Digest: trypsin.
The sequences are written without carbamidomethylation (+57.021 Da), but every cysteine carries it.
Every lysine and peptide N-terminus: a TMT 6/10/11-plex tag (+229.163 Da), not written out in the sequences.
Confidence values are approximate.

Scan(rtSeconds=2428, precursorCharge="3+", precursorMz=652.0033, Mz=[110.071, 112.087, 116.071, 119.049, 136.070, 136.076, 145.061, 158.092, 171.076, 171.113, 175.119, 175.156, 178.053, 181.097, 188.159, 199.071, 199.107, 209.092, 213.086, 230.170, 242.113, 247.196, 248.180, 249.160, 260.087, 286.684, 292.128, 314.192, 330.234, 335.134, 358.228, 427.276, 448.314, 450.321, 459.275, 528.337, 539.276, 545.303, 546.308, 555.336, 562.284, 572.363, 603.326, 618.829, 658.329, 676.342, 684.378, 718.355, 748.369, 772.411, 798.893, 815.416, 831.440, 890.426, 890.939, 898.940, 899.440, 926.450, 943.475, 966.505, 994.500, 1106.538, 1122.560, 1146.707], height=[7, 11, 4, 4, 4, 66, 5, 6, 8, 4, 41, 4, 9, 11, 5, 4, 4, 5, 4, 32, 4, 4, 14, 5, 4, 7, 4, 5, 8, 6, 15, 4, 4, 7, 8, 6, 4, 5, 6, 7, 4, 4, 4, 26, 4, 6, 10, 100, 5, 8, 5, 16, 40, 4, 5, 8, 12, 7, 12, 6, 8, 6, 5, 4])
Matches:
- QTSGDLYQMEQIRR, 99%
Modified residues: only the fixed ones; Formula: C79[13C]4H137N24[15N]O27S; Monoisotopic mass: 1952.9941 Da; Precursor error: -3.1 ppm; Explained intensity: 72%; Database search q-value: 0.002; Order not fixed by the main ion series: M9-E10, Q11-R13
Fragment assignments:
imm(R-NH3) 112.087
imm(Y) 136.076
int(SG) 145.061
y1-NH3 158.092
y1 175.119
tag ion 230.170
int(SGD) 260.087
y4++ 286.684
int(YQ) 292.128
y2-NH3 314.192
a1 330.234
b1 358.228
y3-NH3 427.276
b2 459.275
b3 546.308
y4-NH3 555.336
y8++ 562.284
y4 572.363
b4 603.326
y9++ 618.829
y10++ 676.342
y5-NH3 684.378
b5 718.355
y12++ 748.369
y13++ 798.893
y6-NH3 815.416
b6 831.440
y7-NH3 943.475
a7 966.505
b7 994.500
y8-NH3 1106.538
b8 1122.560